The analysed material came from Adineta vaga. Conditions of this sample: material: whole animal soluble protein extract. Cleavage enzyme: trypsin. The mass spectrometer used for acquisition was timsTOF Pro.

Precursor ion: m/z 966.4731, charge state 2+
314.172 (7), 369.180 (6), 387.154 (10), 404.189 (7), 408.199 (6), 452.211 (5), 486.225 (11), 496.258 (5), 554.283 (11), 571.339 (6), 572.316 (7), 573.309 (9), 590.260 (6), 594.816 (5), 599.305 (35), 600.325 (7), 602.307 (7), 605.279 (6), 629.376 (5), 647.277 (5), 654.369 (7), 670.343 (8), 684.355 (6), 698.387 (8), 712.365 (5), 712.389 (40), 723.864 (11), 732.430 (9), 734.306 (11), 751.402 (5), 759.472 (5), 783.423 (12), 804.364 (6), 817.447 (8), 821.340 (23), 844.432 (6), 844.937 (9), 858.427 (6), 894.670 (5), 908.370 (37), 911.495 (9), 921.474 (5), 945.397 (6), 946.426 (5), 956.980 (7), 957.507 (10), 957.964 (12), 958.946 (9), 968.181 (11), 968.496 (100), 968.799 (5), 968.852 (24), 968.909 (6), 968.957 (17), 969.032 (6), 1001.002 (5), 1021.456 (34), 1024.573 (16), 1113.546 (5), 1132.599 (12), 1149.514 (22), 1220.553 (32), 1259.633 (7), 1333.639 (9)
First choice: AEVDALIAQLSSSQENEK (85%); something else (15%)
PTMs: none
Molecular formula: C80H134N22O33
Monoisotopic mass: 1930.9484 Da
Explained intensity: 24%
Neutral mass: 1930.932 Da
Peak annotations: 1220.55 -> y11, 1333.64 -> y12, 723.86 -> y13²⁺, 486.23 -> b5, 599.31 -> b6, 712.39 -> b7, 783.42 -> b8, 911.50 -> b9, 1024.57 -> b10, 957.96 -> p-NH3²⁺